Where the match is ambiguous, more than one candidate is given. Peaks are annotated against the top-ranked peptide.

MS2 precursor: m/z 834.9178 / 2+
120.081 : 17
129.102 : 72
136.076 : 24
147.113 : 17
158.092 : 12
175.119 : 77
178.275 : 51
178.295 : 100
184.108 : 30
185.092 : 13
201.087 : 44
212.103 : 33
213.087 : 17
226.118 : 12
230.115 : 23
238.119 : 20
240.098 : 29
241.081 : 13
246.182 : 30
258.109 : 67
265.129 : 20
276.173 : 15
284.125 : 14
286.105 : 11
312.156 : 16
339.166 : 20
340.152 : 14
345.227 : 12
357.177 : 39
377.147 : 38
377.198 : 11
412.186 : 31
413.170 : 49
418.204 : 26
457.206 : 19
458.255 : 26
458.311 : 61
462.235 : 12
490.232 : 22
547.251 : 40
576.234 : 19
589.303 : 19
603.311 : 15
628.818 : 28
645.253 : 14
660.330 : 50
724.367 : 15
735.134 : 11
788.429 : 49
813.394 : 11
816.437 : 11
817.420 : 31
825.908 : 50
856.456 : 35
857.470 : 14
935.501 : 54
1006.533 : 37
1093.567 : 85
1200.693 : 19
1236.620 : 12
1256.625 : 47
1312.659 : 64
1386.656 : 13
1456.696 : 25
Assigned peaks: 147.113 -> y1 +K, 246.182 -> y2 +V, 458.255 -> y4 +PD, 589.303 -> y5 +M, 856.456 -> y8 +PAV, 1312.659 -> y13, 258.109 -> b2 +QE, 357.177 -> b3 +V, 129.102 -> y1-H2O, 240.098 -> b2-H2O, 241.081 -> b2-NH3, 339.166 -> b3-H2O, 340.152 -> b3-NH3, 230.115 -> a2, 825.908 -> precursor-H2O^2, 312.156 -> int. PDV, 457.206 -> int. PSQGS
Hits:
1. QEVPSQGSPAVMPDVK (prob. 0.90)
Mods: none
Theoretical neutral mass: 1667.8189 Da
Explained intensity: 29%
Bonds covered: 7 of 15
Source protein: Tudor domain-containing protein 7 (Tdrd7, Q8K1H1)
Protein positions: 315-330
Residues the ladder does not order: Q1-E2, P4-S8, P9-V11, P13-D14

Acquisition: In terms of species, the sample is from Mus musculus. Recorded for this sample: material: chromatoid body from testis; genotype: control (Smg6 floxed, Ngn3-Cre negative); extract: DDX4 immunoprecipitation (chromatoid body isolation). Peptides were generated by digestion with trypsin. Instrument: LTQ Orbitrap Elite, HCD.